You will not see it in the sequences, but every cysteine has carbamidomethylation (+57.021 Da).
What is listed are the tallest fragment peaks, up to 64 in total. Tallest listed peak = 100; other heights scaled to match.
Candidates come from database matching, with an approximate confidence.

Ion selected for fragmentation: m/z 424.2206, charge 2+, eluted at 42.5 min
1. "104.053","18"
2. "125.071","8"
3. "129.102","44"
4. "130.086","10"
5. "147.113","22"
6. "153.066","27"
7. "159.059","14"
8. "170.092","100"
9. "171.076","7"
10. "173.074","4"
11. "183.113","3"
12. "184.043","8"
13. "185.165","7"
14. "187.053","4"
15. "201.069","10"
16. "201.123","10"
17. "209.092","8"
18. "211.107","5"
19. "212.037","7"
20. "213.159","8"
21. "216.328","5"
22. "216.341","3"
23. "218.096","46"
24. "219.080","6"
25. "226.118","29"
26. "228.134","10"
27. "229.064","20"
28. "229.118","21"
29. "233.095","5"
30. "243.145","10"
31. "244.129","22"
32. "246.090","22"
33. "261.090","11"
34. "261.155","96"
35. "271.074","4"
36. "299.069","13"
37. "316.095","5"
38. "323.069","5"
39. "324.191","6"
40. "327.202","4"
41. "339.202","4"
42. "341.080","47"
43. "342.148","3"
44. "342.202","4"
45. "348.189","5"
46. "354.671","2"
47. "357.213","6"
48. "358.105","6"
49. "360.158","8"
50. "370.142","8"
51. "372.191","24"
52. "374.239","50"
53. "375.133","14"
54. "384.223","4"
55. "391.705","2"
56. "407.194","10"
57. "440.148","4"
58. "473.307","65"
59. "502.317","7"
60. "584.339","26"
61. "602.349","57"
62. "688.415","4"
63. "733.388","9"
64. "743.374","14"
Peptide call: NMEVINK (99%)
Modified residues: none; Formula: C35H62N10O12S; Monoisotopic mass: 846.4269 Da; Share of listed intensity explained: 61%; Observed mass: 846.427 Da; Stretches of unproven order: none
Fragment ions:
- 104.053: Imm-M
- 129.102: y1-H2O
- 130.086: y1-NH3
- 147.113: y1
- 185.165: internal VI-CO
- 201.123: internal EV-CO
- 211.107: internal EV-H2O
- 213.159: internal VI
- 218.096: a2
- 228.134: internal IN
- 229.064: b2-NH3
- 229.118: internal EV
- 233.095: internal ME-CO
- 243.145: y2-H2O
- 244.129: y2-NH3
- 246.090: b2
- 261.090: internal ME
- 261.155: y2
- 324.191: internal EVI-H2O
- 327.202: internal VIN
- 342.148: internal MEV-H2O
- 342.202: internal EVI
- 357.213: y3-NH3
- 358.105: b3-NH3
- 360.158: internal MEV
- 374.239: y3
- 375.133: b3
- 473.307: y4
- 584.339: y5-H2O
- 602.349: y5
- 733.388: y6

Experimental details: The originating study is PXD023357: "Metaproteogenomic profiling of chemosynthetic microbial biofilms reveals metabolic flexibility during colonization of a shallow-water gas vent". Digestion was done with trypsin.